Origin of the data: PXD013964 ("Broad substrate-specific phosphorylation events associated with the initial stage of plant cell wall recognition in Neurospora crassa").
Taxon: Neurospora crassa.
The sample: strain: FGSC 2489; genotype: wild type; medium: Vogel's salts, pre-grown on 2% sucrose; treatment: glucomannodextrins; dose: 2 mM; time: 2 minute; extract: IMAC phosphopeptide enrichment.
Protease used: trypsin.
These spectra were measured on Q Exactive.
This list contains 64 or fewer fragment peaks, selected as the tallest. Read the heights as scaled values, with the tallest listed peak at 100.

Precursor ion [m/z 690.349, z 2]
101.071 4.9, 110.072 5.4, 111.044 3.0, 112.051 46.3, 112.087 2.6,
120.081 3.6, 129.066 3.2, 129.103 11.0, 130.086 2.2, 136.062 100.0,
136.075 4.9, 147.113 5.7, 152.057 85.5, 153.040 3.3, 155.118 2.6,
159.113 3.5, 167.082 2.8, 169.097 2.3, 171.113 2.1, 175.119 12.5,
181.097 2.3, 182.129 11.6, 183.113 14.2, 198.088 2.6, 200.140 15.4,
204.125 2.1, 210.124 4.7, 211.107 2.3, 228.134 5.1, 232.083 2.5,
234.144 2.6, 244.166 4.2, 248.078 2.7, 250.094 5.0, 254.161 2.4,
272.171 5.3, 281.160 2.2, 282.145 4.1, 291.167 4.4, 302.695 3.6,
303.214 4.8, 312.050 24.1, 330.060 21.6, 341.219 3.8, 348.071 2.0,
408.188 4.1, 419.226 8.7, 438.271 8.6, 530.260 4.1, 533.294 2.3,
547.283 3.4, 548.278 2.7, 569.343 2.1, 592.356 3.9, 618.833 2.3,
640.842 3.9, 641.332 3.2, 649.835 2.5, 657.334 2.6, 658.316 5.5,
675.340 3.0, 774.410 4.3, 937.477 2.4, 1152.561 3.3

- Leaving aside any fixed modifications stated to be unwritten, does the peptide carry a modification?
  No, none.

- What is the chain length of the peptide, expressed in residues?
  It has 14 residues.

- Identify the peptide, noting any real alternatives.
  QVAGSYVQQGAGSK [99%]

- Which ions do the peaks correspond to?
  a1 101.071
y1-H2O 129.103
y1-NH3 130.086
Imm-Y 136.075
y1 147.113
a2 200.140
b2-H2O 210.124
b2-NH3 211.107
b2 228.134
y2 234.144
b3-H2O 281.160
b3-NH3 282.145
y3 291.167
y5 419.226
y6-NH3 530.260
y6 547.283
y7-H2O 657.334
y7-NH3 658.316
y7 675.340
y8 774.410
y9 937.477
y12 1152.561

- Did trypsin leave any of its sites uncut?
  Zero.